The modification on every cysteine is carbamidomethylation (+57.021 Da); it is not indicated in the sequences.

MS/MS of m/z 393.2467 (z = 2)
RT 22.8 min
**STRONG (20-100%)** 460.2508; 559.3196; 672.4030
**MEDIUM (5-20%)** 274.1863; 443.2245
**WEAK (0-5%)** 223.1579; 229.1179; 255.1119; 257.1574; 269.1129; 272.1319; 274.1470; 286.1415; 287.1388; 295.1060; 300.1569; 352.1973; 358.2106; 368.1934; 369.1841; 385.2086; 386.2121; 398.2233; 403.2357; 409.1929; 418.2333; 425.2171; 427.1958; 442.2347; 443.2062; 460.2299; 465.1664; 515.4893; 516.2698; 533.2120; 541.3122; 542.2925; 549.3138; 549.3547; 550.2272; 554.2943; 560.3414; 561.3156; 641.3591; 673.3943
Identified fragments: y5 at 559.3196; y6 at 672.4030; y4 at 460.2508; y2 at 274.1863; y4-NH3 at 443.2245; y2-NH3 at 257.1574; y5-NH3 at 542.2925; y5-H2O at 541.3122; int. EV at 229.1179; int. VGE at 286.1415; int. VGEV at 385.2086
Suggested sequence: IIVGEVR (99%)
Mods: none
Theoretical neutral mass: 784.4807 Da
Error: -2.3 ppm
Matched intensity: 75%
Backbone bonds with an ion: 4 of 6
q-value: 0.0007
Source protein: Pilus assembly ATPase CpaF (cpaF, A0A0H3CDS2)
Organism: Caulobacter vibrioides
Precursor neutral mass: 784.479 Da

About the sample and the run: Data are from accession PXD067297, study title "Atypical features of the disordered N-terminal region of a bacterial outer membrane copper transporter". organism=Caulobacter vibrioides NA1000. Conditions of this sample: strain: NA1000; medium: PYE. Protease for the digest: trypsin. MS instrument: timsTOF Pro.